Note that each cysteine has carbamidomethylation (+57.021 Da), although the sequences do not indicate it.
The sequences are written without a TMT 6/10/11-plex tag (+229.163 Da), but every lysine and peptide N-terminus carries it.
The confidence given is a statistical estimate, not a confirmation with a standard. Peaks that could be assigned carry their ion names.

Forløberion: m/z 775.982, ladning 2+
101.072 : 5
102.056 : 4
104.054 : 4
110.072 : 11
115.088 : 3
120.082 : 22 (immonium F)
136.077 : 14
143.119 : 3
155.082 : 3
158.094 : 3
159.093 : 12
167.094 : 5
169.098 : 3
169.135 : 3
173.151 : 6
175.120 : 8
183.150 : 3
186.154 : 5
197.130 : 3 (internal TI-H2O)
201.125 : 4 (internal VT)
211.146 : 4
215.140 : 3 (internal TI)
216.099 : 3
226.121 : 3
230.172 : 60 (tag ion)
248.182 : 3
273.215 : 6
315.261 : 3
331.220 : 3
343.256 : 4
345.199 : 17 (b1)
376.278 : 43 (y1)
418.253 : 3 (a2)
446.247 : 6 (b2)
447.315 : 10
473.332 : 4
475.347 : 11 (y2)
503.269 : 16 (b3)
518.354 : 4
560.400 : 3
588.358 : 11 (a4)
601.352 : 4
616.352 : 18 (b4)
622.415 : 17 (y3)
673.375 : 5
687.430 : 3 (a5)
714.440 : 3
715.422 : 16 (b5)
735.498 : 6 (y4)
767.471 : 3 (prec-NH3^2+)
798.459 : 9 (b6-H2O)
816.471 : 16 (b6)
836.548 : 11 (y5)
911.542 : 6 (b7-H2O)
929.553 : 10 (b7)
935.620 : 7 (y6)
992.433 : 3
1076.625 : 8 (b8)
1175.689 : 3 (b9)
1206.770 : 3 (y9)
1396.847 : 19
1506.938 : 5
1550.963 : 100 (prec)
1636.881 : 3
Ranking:
- DTGIVTIFVK (prob. 0.99)
Chemical formula: C67[13C]8H125N13[15N]2O19; Share of listed intensity explained: 70%; Bond coverage: 9 of 9; Protein: Fumarate hydratase class I (fumA, Q0K8Q6); Position in protein: 68-77; Organism: Cupriavidus necator; Precursor neutral mass: 1549.949 Da

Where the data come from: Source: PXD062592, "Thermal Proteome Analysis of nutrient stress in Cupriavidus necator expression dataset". Species sampled: Cupriavidus necator H16. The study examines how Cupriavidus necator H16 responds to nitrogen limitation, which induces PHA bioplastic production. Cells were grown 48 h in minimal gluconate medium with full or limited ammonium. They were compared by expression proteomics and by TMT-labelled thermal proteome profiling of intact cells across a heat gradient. Sample conditions: strain: H16; material: cells. Proteins were cut into peptides with trypsin. Tandem mass spectra were obtained on Q Exactive. Where isotope peaks gave a fragment's charge, it was converted to its singly charged m/z.